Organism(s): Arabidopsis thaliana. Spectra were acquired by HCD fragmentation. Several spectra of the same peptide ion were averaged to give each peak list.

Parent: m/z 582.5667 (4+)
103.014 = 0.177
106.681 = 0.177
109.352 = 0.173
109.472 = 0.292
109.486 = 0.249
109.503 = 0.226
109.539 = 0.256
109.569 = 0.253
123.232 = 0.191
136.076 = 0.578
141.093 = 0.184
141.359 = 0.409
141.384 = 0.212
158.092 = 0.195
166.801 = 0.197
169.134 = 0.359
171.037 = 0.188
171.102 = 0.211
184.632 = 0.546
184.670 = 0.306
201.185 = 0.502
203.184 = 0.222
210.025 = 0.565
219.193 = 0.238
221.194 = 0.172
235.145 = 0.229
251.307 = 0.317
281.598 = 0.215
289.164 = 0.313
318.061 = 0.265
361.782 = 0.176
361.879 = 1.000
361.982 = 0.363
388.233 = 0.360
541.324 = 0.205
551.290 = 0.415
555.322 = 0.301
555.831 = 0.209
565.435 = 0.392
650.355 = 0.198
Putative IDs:
* (+304.21)-GEEGK(+304.21)PVEGADVYVGGR: 90%
Elemental formula: C87[13C]14H163N27[15N]2O33 | Matched intensity: 21% | Protein's organism: Arabidopsis thaliana
Fragment assignments: 136.076 -> imm Y; 551.290 -> y5+; 388.233 -> y4+; 289.164 -> y3+; 555.322 -> b5++; 555.831 -> b5++ isotope; 650.355 -> y6+; 158.092 -> y1-NH3+